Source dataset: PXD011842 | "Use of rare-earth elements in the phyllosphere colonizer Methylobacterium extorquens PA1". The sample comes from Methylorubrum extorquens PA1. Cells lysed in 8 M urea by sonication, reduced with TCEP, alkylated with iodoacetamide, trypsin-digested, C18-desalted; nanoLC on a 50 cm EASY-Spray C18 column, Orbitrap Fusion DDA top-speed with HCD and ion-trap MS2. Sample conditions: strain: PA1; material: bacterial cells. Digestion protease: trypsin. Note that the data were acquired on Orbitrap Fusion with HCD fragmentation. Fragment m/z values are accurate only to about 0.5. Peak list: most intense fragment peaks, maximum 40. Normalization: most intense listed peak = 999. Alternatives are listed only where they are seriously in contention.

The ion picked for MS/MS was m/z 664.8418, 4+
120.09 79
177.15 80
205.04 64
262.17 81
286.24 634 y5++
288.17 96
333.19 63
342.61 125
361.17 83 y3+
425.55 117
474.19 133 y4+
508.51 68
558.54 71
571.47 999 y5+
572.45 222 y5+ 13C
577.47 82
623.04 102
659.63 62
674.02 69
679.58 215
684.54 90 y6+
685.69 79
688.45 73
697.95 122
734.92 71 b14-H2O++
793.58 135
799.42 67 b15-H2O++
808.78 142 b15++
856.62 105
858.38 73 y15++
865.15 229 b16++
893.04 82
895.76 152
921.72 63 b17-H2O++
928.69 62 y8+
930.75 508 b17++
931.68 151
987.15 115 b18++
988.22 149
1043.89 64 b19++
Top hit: EKEADQAAVDAMRAELMLLPIEGR 0.90
PTMs: none; Mass error: +0.8 ppm; Bond coverage: 8 of 23